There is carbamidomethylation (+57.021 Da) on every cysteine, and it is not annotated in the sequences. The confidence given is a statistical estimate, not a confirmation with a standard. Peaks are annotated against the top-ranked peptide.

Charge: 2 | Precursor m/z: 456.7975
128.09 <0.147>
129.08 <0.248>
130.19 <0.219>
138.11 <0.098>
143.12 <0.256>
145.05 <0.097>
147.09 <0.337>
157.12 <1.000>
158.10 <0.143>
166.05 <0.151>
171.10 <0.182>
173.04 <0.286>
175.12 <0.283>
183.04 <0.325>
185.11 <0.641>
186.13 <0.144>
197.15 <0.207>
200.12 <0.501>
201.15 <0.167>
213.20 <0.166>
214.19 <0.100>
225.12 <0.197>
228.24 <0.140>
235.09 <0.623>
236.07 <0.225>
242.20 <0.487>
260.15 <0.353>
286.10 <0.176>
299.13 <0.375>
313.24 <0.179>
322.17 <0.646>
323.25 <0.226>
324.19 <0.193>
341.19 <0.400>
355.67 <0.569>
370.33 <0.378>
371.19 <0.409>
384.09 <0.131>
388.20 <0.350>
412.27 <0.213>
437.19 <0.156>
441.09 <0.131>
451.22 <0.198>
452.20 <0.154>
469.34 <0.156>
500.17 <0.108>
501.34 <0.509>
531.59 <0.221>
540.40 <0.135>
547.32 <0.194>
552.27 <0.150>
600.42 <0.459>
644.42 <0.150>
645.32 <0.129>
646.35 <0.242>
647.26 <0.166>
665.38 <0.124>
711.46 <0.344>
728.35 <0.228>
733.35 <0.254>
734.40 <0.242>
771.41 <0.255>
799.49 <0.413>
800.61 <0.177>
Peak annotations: 147.09 = y1 +K | 260.15 = y2 +I | 388.20 = y3 +Q | 501.34 = y4 +I | 600.42 = y5 +V | 728.35 = y6 +Q | 799.49 = y7 +A | 185.11 = b2 +IA | 313.24 = b3 +Q | 412.27 = b4 +V | 129.08 = y1-H2O | 242.20 = y2-H2O | 370.33 = y3-H2O | 157.12 = a2 | 800.61 = y7 13C
Ranked matches:
1. IAQVIQIK (prob. 99%)
Modified residues: none
Elemental formula: C42H77N11O11
Precursor error: +0.0 ppm
Bond coverage: 7 of 7
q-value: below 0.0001
Species: Mycolicibacterium smegmatis
Precursor neutral mass: 911.580 Da

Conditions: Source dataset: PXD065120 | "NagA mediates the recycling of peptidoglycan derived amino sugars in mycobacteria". Sample source (organism): Mycolicibacterium smegmatis. The sample: material: whole cells; medium: Middlebrook 7H9; time: mid-exponential phase (OD600 0.8); genotype: nagA deletion mutant. The digest was prepared with trypsin. Mass spectrometer used: Orbitrap Fusion. The fragment scans are low resolution (about ±0.5 m/z).